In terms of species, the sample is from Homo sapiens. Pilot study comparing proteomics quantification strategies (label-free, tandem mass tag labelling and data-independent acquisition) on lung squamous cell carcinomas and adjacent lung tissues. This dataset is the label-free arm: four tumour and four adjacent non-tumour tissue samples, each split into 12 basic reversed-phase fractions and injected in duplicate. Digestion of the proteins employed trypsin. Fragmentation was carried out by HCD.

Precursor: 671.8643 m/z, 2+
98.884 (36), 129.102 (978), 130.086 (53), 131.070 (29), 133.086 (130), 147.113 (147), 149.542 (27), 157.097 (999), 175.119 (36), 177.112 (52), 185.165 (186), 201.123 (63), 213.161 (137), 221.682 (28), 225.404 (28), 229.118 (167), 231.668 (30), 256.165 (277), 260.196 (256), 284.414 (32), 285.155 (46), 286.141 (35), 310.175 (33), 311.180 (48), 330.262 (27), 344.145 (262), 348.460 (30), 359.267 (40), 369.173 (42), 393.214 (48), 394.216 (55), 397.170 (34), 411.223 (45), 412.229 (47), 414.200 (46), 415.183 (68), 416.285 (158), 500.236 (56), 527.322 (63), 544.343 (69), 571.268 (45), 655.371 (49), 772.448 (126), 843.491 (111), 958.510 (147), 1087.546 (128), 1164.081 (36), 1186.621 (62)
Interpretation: (+43.01)-IVEDAVEQGVLK (prob. 99%)
Molecular formula: C58H99N15O21
Precursor error: +0.0 ppm
Explained intensity: 85%
Species: Homo sapiens
Neutral mass: 1341.714 Da
Matched peaks: a1+ (129.102); y1-NH3+ (130.086); y1+ (147.113); b1+ (157.097); internal VL-CO (185.165); internal VE-CO (201.123); internal VL (213.161); internal VE (229.118); b2+ (256.165); y2+ (260.196); internal QGV (285.155); internal DAV (286.141); internal VED (344.145); y3+ (359.267); internal VEQG (414.200); internal VEDA (415.183); y4+ (416.285); b4+ (500.236); y5-NH3+ (527.322); y5+ (544.343); b5+ (571.268); y6-H2O+ (655.371); y7+ (772.448); y8+ (843.491); y9+ (958.510); y10+ (1087.546); y11+ (1186.621)